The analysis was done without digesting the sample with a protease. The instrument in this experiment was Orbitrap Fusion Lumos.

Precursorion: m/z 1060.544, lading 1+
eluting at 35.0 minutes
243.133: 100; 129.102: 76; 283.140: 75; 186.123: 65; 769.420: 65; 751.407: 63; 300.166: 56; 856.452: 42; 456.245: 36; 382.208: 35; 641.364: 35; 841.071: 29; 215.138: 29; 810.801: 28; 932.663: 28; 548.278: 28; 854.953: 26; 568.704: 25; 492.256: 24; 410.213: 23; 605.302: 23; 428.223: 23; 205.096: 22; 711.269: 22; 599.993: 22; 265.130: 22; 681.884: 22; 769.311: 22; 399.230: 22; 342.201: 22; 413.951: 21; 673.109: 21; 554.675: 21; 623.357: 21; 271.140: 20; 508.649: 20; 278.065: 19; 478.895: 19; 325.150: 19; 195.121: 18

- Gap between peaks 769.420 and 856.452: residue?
  Observed difference: 87.032. Matching residue: serine (S). Residue mass: 87.032.

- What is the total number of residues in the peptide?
  It has 9 residues.

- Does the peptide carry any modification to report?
  Nope.

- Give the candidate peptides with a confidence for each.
  #1 IEVNGKQSW - 0.99

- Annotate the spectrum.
  205.10: y1 | 215.14: a2 | 243.13: b2 | 271.14: int VNG | 300.17: int NGK | 342.20: b3 | 428.22: int NGKQ | 456.25: b4 | 548.28: y4 | 605.30: y5 | 623.36: b6-H2O | 641.36: b6 | 751.41: b7-H2O | 769.42: b7 | 856.45: b8

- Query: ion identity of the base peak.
  Identity of m/z 243.133: b2 - the first 2 residues (IE), charge 1+.

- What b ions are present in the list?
  b2, b3, b4, b6, b7 and b8.

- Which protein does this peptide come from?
  Rho family-interacting cell polarization regulator 2 (RIPOR2, Q9Y4F9), residues 240 to 248.

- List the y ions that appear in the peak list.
  y1, y4 and y5.